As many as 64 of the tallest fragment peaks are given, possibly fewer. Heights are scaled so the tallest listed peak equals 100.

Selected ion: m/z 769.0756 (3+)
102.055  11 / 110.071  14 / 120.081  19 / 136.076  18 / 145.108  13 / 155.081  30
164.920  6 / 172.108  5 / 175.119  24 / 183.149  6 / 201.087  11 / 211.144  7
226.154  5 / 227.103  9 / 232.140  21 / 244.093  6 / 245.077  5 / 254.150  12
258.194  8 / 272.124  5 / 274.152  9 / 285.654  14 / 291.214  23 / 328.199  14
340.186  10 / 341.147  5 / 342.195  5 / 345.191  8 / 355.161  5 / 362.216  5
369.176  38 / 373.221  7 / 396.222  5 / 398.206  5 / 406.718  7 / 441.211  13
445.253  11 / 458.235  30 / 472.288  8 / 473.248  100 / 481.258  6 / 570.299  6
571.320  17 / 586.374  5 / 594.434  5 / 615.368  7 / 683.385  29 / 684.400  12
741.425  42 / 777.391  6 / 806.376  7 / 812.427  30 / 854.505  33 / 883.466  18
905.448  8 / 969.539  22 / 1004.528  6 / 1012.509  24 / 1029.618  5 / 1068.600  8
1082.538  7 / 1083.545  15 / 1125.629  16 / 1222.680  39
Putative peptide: [iTRAQ4plex]-EAQPLEAEAPGVDLGILPEGR
Reliability: secure
Modified residues: an iTRAQ 4-plex tag on the N-terminus; Calculated mass: 2304.2083 Da; Cleavages seen: 19 of 20; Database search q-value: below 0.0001; Measured neutral mass: 2304.205 Da; Residues whose order the peaks leave open: P18-E19
Identified fragments: 473.248 (b3) | 741.425 (y7) | 1222.680 (y12) | 369.176 (int(AEAP)) | 854.505 (y8) | 155.081 (int(PG)) | 812.427 (b6) | 458.235 (y4) | 683.385 (b5) | 175.119 (y1) | 1012.509 (b8) | 969.539 (y9) | 232.140 (y2) | 883.466 (b7) | 571.320 (y5) | 1125.629 (y11) | 1083.545 (b9) | 145.108 (intact tag) | 441.211 (y4-NH3) | 684.400 (y6) | 254.150 (int(PGV)) | 102.055 (imm E) | 201.087 (int(EA)) | 445.253 (a3) | 340.186 (int(PLE)) | 227.103 (int(PE)) | 274.152 (b1) | 345.191 (b2) | 1068.600 (y10) | 211.144 (int(PL)) | 183.149 (int(PL-CO)) | 570.299 (b4) | 355.161 (int(EAPG)) | 272.124 (int(AEA)) | 362.216 (y7-H2O²⁺)

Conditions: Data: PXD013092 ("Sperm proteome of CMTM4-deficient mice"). Organism of origin: Mus musculus. Sample details: material: sperm; itraq mix: Cmtm4 knockout and wild type. Enzyme: trypsin. Spectra were acquired on Q Exactive.